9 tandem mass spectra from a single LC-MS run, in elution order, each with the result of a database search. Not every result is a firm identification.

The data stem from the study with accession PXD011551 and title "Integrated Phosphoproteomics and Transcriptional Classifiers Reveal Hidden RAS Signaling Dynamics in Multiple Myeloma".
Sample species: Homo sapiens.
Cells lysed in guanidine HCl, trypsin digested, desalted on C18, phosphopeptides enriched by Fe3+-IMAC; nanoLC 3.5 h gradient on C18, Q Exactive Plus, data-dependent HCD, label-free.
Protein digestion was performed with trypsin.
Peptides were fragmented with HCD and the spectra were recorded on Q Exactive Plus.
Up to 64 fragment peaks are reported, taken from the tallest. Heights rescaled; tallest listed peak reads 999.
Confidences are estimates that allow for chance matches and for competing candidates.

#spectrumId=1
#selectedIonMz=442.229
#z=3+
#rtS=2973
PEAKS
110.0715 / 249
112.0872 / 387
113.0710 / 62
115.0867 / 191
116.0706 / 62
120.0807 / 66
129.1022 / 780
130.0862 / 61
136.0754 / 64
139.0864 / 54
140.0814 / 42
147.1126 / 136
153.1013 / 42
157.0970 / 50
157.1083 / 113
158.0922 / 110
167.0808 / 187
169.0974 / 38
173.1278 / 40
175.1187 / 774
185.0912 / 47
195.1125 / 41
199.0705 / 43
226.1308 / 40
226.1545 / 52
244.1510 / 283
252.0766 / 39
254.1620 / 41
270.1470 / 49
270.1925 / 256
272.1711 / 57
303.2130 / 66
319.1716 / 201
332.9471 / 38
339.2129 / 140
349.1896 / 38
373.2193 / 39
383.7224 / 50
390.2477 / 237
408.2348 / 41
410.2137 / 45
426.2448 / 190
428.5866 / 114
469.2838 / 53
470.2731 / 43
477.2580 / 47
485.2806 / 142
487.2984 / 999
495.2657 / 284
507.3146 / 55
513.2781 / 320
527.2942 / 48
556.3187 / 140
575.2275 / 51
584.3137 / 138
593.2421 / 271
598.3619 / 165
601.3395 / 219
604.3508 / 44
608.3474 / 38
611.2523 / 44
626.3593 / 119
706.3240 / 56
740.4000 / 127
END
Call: RLS[+79.9663]SSLNPSKR
Conf.: likely, 75%
Could also be: RLSS[+79.9663]SLNPSKR [long shot, 20%]
The site of the modification is ambiguous.
Protein's organism: Homo sapiens
Fragment ions, assuming the first:
ion	m/z
immonium R-NH3	112.09
int(PS-CO)	157.10
y1-H2O	157.11
y1-NH3	158.09
int(PS-H2O)	167.08
y1	175.12
int(PS)	185.09
y4 2+	244.15
b2	270.19
y2	303.21
b3-H3PO4	339.21
y3-NH3	373.22
y3	390.25
b4-H3PO4	426.24
y4-H2O	469.28
y4-NH3	470.27
y4	487.30
b5-H3PO4	513.28
y5-NH3	584.31
b5-H2O	593.24
y5	601.34
b5	611.25
b6-H3PO4	626.36
b6-H2O	706.32
b7-H3PO4	740.40

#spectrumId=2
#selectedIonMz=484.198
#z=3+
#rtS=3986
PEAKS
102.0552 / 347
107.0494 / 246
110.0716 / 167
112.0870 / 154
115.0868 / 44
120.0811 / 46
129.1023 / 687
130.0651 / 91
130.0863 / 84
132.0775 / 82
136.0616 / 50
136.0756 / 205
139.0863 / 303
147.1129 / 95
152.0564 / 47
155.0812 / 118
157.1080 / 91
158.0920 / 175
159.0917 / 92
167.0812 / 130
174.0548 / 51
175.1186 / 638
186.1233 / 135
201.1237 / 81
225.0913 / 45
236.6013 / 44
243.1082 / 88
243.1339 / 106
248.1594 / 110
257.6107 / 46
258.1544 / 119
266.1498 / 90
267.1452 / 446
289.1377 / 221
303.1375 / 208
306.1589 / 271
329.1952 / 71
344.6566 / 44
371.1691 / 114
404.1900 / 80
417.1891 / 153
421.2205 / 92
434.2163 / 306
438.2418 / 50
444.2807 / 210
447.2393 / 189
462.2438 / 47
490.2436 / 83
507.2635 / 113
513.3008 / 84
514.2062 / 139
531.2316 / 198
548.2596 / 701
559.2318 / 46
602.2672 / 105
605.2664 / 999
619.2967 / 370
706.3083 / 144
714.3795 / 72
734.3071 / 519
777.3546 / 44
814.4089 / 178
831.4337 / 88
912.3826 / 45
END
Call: RTYS[+79.9663]DEANQMR
Conf.: near certain, 99%
Could also be: none
PTMs: phosphorylation on S4; Protein's organism: Homo sapiens
Fragment ions:
ion	m/z
immonium E	102.06
immonium R-NH3	112.09
immonium Y	136.08
y1-H2O	157.11
y1-NH3	158.09
y1	175.12
int(NQ)	243.11
b2	258.15
b5-H3PO4 2+	303.14
y2	306.16
b3-NH3	404.19
y3-NH3	417.19
b3	421.22
y3	434.22
b4-H3PO4	490.24
y4-NH3	531.23
y4	548.26
y5-NH3	602.27
b5-H3PO4	605.27
y5	619.30
b6-H3PO4	734.31

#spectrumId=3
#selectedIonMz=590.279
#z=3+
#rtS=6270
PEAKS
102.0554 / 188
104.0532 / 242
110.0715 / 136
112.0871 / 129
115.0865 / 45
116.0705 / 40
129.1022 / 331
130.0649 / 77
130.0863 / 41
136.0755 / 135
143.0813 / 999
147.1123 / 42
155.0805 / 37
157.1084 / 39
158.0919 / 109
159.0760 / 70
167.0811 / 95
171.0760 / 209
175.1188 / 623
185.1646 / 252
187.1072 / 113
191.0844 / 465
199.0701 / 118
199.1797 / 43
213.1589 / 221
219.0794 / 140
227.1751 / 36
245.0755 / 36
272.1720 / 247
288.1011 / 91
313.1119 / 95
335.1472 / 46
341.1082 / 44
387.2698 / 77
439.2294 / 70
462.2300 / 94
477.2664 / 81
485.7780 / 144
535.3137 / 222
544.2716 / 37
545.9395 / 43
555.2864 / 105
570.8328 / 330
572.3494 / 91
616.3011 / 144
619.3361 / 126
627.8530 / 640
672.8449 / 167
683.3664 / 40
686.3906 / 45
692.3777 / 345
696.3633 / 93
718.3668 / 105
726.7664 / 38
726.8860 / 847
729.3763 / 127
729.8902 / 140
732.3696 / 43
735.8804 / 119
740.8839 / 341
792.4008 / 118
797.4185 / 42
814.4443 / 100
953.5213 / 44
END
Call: SMS[+79.9663]ENAVRQNGQLVR
Conf.: near certain, 99%
Could also be: none
PTMs: phosphorylation on S3; Protein's organism: Homo sapiens
Fragment ions:
ion	m/z
immonium E	102.06
immonium M	104.05
immonium R-NH3	112.09
y1-H2O	157.11
y1-NH3	158.09
y1	175.12
int(LV-CO)	185.16
a2	191.08
int(LV)	213.16
b2	219.08
b3-H3PO4	288.10
y3	387.27
y8-NH3 2+	477.27
y8 2+	485.78
y9 2+	535.31
y10 2+	570.83
y5	572.35
y11-NH3 2+	619.34
y11 2+	627.85
y12-H2O 2+	683.37
y6	686.39
y12 2+	692.38
y13-H3PO4 2+	726.89
y14-H3PO4 2+	792.40
y7-NH3	797.42
y7	814.44
y8-NH3	953.52

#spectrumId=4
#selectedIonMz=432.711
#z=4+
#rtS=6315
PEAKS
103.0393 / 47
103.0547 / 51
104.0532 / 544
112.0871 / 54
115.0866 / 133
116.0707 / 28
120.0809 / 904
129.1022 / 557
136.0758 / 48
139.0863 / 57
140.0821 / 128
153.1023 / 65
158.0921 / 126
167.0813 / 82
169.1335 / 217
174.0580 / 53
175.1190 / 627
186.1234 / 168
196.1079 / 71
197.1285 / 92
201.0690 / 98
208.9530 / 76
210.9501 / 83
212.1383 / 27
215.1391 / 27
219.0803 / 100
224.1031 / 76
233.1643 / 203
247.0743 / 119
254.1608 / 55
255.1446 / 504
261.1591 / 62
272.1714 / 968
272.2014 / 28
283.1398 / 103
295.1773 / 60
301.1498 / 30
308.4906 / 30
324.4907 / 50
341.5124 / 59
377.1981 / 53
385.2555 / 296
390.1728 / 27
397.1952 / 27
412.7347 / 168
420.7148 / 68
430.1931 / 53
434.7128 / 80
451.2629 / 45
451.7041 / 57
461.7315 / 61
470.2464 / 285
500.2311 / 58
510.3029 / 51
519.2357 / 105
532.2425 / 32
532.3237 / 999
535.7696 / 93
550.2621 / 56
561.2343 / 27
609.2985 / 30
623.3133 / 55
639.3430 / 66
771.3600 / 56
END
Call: MDGKESKGS[+79.9663]PVFLPR
Conf.: toss-up, 60%
Could also be: MDGKES[+79.9663]KGSPVFLPR [long shot, 35%]
The site of the modification is ambiguous.
Protein's organism: Homo sapiens
Fragment ions, assuming the first:
ion	m/z
immonium M	104.05
immonium R-NH3	112.09
immonium F	120.08
y1-NH3	158.09
int(PV-CO)	169.13
y1	175.12
int(GK)	186.12
int(PV)	197.13
a2	219.08
int(FL-CO)	233.16
b2	247.07
y2-H2O	254.16
y2-NH3	255.14
int(FL)	261.16
y2	272.17
int(DGK)	301.15
y3	385.26
int(DGKE)	430.19
b9-H3PO4 2+	451.70
b10-H3PO4 2+	500.23
y4	532.32
b5	561.23

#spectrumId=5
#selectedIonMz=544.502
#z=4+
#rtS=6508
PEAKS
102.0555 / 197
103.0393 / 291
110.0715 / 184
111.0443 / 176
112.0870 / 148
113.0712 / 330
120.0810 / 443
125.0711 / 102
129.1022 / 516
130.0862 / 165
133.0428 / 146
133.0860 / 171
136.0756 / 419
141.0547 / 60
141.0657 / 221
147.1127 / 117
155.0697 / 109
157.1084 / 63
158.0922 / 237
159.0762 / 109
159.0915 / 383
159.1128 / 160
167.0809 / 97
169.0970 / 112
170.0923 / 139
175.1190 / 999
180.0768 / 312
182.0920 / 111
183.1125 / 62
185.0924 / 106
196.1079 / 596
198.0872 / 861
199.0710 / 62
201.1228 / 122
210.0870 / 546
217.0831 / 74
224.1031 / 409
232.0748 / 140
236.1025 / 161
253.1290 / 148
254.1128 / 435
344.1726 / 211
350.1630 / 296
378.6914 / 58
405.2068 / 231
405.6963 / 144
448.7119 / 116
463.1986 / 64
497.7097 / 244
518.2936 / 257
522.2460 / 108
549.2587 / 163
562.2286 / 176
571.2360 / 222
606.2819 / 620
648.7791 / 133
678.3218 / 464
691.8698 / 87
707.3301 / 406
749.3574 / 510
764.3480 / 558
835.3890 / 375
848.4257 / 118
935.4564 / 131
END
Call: S[+79.9663]RKGSSGNASEVSVAC[+57.0215]LTER
Conf.: toss-up, 40%
Could also be: SRKGS[+79.9663]SGNASEVSVAC[+57.0215]LTER [long shot, 30%]; SRKGSS[+79.9663]GNASEVSVAC[+57.0215]LTER [long shot, 25%]
The site of the modification is ambiguous.
Protein's organism: Homo sapiens
Fragment ions, assuming the first:
ion	m/z
immonium E	102.06
immonium R-NH3	112.09
immonium C(cam)	133.04
y1-H2O	157.11
y1-NH3	158.09
y1	175.12
b8-H3PO4 2+	378.69
y3	405.21
b9 2+	463.20
b10-H2O 2+	497.71
y4	518.29
b11-H3PO4 2+	522.25
b11-H2O 2+	562.23
b11 2+	571.24
y5	678.32
y6	749.36
y7	848.43
y8	935.46

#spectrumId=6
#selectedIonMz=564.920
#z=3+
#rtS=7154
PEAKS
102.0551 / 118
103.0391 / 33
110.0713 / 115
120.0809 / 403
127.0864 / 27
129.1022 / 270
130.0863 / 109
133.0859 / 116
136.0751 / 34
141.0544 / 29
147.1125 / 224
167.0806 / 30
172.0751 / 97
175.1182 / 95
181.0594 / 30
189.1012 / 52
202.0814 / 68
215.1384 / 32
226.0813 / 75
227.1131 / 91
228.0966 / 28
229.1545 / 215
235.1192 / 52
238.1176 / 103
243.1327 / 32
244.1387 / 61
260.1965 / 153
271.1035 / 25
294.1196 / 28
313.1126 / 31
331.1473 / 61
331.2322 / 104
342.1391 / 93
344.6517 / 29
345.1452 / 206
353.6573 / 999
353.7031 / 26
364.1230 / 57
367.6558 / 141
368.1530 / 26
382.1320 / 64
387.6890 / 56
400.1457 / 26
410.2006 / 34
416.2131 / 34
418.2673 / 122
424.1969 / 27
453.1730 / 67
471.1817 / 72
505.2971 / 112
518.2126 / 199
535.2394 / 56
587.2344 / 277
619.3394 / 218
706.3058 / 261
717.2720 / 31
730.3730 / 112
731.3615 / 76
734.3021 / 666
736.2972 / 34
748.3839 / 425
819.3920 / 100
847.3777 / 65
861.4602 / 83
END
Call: SRC[+57.0215]NS[+79.9663]FIENSSALK
Conf.: near certain, 99%
Could also be: none
PTMs: carbamidomethylation on C3 and phosphorylation on S5; Protein's organism: Homo sapiens
Fragment ions:
ion	m/z
immonium E	102.06
immonium F	120.08
y1-H2O	129.10
y1-NH3	130.09
y1	147.11
int(NS)	202.08
int(IE-CO)	215.14
b2-NH3	227.11
int(IE)	243.13
b2	244.14
y2	260.20
b5-H3PO4 2+	294.12
y3	331.23
b6-H3PO4 2+	367.66
y4	418.27
b7-H3PO4 2+	424.20
y5	505.30
b4	518.21
b5-H3PO4	587.23
y6	619.34
b12 2+	717.27
y7-H2O	730.37
y7-NH3	731.36
b6-H3PO4	734.30
y7	748.38
b7-H3PO4	847.38
y8	861.46

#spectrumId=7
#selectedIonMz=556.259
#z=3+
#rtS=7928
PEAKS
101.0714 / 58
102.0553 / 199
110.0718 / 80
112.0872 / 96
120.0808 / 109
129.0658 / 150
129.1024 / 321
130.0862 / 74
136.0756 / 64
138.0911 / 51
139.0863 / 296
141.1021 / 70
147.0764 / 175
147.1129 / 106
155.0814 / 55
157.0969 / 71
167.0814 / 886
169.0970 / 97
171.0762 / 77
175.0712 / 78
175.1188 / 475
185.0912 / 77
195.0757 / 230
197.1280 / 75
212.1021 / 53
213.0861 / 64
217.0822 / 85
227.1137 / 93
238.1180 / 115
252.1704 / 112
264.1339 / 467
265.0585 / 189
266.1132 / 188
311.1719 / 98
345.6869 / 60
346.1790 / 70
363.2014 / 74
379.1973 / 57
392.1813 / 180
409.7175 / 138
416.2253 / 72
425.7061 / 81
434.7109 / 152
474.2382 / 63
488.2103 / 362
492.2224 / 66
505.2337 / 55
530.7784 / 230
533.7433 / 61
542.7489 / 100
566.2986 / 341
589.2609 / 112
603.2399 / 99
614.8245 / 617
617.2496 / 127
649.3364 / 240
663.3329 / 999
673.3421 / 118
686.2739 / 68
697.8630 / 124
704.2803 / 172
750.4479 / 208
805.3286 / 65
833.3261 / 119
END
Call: SSPS[+79.9663]PALEQPFRDR
Conf.: near certain, 99%
Could also be: none
PTMs: phosphorylation on S4; Protein's organism: Homo sapiens
Fragment ions:
ion	m/z
immonium Q	101.07
immonium E	102.06
immonium R-NH3	112.09
immonium F	120.08
a2	147.08
b2	175.07
y1	175.12
y5 2+	345.69
y6 2+	409.72
y7 2+	474.24
y8 2+	530.78
y9 2+	566.30
y10 2+	614.82
y11-H3PO4 2+	649.34
y5-NH3	673.34
y12-H3PO4 2+	697.86

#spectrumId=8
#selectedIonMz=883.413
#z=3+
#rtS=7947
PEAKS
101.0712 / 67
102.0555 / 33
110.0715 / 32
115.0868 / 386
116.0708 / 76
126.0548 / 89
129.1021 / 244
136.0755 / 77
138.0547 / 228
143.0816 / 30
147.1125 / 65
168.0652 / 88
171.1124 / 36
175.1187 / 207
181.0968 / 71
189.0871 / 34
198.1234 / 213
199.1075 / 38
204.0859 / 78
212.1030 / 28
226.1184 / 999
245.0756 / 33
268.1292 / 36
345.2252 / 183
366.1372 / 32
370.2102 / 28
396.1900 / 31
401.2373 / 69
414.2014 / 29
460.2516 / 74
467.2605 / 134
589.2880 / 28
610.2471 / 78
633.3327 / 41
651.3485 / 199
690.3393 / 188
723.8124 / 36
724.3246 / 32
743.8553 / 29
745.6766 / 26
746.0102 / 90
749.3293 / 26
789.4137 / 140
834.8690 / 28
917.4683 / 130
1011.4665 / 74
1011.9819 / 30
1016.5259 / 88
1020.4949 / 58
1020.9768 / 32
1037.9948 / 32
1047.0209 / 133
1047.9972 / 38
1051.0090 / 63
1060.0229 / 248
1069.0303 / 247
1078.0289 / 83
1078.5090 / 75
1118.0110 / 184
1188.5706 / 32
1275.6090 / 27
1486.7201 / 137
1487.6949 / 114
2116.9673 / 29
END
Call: STPQPPSGKTT[+79.9663]PNSGDVQVTEDAVR
Conf.: toss-up, 60%
Could also be: STPQPPS[+79.9663]GKTTPNSGDVQVTEDAVR [long shot, 25%]; STPQPPSGKT[+79.9663]TPNSGDVQVTEDAVR [long shot, 10%]
The site of the modification is ambiguous.
Protein's organism: Homo sapiens
Fragment ions, assuming the first:
ion	m/z
immonium Q	101.07
immonium E	102.06
y1	175.12
b2	189.09
b3-H2O	268.13
y3	345.23
int(PSGK)	370.21
b4-H2O	396.19
b4	414.20
y4	460.25
int(PPSGK)	467.26
y5	589.29
y6	690.34
y14 2+	743.86
y7	789.41
y8	917.47
y9	1016.53
y20-H3PO4 2+	1020.49
y19 2+	1020.98
y21-H3PO4 2+	1069.03
y21 2+	1118.01
y11	1188.57
y12	1275.61
y14	1486.72

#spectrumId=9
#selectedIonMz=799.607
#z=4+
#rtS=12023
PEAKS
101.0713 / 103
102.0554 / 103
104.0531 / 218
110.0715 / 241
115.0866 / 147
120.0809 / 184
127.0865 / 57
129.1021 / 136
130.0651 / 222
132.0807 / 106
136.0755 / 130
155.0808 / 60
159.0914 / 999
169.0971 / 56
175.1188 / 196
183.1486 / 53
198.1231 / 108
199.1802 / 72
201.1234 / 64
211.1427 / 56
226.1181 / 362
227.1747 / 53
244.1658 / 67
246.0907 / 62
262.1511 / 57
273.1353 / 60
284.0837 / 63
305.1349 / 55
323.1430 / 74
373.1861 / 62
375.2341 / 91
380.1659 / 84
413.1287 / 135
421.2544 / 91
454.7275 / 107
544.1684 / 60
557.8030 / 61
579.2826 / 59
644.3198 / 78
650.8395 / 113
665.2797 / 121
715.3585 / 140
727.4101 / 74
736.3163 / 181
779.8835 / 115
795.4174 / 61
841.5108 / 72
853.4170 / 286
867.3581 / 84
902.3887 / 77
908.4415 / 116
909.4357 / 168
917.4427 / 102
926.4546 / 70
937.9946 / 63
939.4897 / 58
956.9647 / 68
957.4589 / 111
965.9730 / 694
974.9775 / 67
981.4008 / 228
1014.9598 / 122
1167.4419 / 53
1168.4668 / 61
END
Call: ANHGPGMAMNWPQFEEWSADLNRT[+79.9663]LSR
Conf.: likely, 70%
Could also be: ANHGPGMAMNWPQFEEWS[+79.9663]ADLNRTLSR [long shot, 25%]; ANHGPGMAMNWPQFEEWSADLNRTLS[+79.9663]R [long shot, 5%]
The site of the modification is ambiguous.
Protein's organism: Homo sapiens
Fragment ions, assuming the first:
ion	m/z
immonium Q	101.07
immonium E	102.06
immonium M	104.05
immonium H	110.07
immonium F	120.08
int(GP-CO)	127.09
int(GP)	155.08
immonium W	159.09
y1	175.12
int(PQ-CO)	198.12
int(LS)	201.12
int(PQ)	226.12
int(MN)	246.09
y2	262.15
b3-H2O	305.13
b3	323.14
int(PQF)	373.19
y3	375.23
b4	380.17
y7-H3PO4 2+	421.25
y10-H3PO4 2+	557.80
y11-H3PO4 2+	650.84
b7	665.28
y12-H3PO4 2+	715.36
b8	736.32
y13-H3PO4 2+	779.88
y14-H3PO4 2+	853.42
b9	867.36
y15-H3PO4 2+	917.44
y16-H3PO4 2+	965.97
b10	981.40
y16 2+	1014.96